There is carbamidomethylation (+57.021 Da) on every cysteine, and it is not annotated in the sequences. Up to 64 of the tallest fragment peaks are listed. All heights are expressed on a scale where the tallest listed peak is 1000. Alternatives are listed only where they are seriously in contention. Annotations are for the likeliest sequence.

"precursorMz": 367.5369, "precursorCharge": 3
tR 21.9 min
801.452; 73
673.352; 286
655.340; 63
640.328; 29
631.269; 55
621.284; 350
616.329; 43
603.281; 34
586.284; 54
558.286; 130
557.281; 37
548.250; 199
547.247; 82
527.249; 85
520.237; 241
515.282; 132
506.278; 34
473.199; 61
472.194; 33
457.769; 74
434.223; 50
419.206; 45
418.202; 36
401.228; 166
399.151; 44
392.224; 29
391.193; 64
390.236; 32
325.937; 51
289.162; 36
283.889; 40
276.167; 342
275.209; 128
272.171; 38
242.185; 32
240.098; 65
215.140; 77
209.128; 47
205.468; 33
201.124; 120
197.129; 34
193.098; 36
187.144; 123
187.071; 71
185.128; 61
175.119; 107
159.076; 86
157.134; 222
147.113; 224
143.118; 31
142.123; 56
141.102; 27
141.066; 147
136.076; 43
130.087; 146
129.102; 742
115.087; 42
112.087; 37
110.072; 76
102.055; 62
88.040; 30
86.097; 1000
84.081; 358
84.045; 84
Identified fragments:
147.113	y1 +K
275.209	y2 +K
390.236	y3 +D
616.329	y5 +PE
673.352	y6 +G
801.452	y7 +K
401.228	y7++
457.769	y8++ +I
515.282	y9++ +D
187.071	b2 +AD
129.102	y1-H2O
130.087	y1-NH3
655.340	y6-H2O
392.224	y7-H2O++
506.278	y9-H2O++
159.076	a2
399.151	int GPED
84.045	immonium E-H2O
84.081	immonium K-NH3
86.097	immonium L/I
88.040	immonium D
102.055	immonium E
Candidate: ADIKGPEDKK (prob. 0.99)
Chemical formula: C47H81N13O17
Theoretical neutral mass: 1099.5873 Da
Precursor mass error: +1.4 ppm
Matched intensity: 53%
Backbone bonds with an ion: 8 of 9
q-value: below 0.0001
Protein: ATP synthase F(1) complex subunit gamma, mitochondrial (ATP5F1C, P36542)
Location: 80-89
Observed mass: 1099.589 Da

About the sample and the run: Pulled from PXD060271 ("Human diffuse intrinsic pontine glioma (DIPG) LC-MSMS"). The analysed material came from Homo sapiens. Experimental condition: material: cells; extract: anti-Flag immunoprecipitation. Peptides were produced with trypsin as the protease. Which instrument and fragmentation? Q Exactive HF and HCD.